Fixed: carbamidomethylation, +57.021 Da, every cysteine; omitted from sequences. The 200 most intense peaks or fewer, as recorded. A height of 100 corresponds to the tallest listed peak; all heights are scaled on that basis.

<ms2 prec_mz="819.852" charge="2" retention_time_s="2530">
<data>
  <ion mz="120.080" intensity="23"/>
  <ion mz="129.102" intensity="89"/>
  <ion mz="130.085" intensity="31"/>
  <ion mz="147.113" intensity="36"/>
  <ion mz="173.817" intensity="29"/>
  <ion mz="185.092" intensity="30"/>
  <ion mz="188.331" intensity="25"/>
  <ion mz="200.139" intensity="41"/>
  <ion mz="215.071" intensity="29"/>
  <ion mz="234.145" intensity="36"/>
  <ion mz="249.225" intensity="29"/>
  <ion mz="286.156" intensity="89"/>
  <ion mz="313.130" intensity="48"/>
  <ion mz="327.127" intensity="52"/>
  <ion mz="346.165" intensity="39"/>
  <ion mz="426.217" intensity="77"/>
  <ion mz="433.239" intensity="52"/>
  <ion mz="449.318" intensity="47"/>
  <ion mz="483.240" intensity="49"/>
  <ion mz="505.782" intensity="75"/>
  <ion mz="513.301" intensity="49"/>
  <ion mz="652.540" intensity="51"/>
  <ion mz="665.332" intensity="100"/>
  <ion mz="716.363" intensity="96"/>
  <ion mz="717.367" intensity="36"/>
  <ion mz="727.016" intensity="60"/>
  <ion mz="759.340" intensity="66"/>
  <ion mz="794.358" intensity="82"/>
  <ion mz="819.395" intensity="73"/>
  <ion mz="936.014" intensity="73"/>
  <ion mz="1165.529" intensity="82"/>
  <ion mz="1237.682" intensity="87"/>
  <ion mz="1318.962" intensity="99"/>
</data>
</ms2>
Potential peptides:
1) DPNM[Oxidation]EELEGTWSSK [90%]
PTMs: oxidation on M4
Share of listed intensity explained: 29%
Bond coverage: 6 of 13
Taxon: Candida albicans
Ion assignments: 129.102 y1-H2O+ | 130.085 y1-NH3+ | 147.113 y1+ | 185.092 a2+ | 234.145 y2+ | 327.127 b3+ | 665.332 y6+ | 794.358 y7+ | 1165.529 y10+

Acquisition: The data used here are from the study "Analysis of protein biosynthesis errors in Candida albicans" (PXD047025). Species sampled: Candida albicans. Sample details: strain: T0; genotype: wild type; material: cells; medium: YPD; time: exponential phase (OD 1.0-1.5). The protein sample was treated with trypsin for digestion. Acquisition instrument: Q Exactive.